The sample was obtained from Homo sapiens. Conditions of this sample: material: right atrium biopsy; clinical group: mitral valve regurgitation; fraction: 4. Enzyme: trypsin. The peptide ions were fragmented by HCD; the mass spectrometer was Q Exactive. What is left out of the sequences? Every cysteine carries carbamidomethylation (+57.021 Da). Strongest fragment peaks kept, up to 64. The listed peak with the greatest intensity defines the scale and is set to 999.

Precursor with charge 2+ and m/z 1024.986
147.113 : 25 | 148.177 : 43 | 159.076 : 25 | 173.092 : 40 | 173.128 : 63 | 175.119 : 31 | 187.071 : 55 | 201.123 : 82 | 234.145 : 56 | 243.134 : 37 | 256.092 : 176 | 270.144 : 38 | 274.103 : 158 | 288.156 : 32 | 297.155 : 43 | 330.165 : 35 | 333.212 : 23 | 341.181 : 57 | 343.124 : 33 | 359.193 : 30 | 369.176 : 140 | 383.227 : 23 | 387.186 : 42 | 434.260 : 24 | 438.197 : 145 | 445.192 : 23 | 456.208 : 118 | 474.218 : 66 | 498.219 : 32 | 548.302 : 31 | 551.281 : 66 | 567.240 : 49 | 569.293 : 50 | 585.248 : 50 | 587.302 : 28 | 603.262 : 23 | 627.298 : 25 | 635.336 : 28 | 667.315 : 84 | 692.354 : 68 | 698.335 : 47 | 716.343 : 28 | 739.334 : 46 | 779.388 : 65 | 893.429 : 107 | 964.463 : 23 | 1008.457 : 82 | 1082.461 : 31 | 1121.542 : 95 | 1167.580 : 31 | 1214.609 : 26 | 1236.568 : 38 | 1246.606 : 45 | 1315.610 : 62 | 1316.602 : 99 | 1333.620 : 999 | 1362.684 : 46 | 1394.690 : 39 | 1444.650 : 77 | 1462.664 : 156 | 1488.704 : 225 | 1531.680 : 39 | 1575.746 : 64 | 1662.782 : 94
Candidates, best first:
1. DASISLEPDLDNSGSNTVSK (99%)
Theoretical neutral mass: 2047.9546 Da | Matched intensity: 74% | Bond coverage: 18 of 19 | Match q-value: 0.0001 | Source protein: Cardiomyopathy-associated protein 5 (CMYA5, Q8N3K9) | Organism: Homo sapiens | Precursor neutral mass: 2047.957 Da
Peaks accounted for: 147.113 = y1, 234.145 = y2, 333.212 = y3, 434.260 = y4, 548.302 = y5, 635.336 = y6, 692.354 = y7, 779.388 = y8, 893.429 = y9, 1008.457 = y10, 1121.542 = y11, 1236.568 = y12, 1333.620 = y13, 667.315 = y13++, 1462.664 = y14, 1575.746 = y15, 1662.782 = y16, 187.071 = b2, 274.103 = b3, 387.186 = b4, 474.218 = b5, 587.302 = b6, 716.343 = b7, 1315.610 = y13-H2O, 1316.602 = y13-NH3, 1444.650 = y14-H2O, 256.092 = b3-H2O, 369.176 = b4-H2O, 456.208 = b5-H2O, 569.293 = b6-H2O, 698.335 = b7-H2O, 159.076 = a2, 359.193 = a4, 173.128 = SI-CO internal, 201.123 = SI internal, 243.134 = LE internal, 270.144 = SIS-H2O internal, 288.156 = SIS internal, 330.165 = SLE internal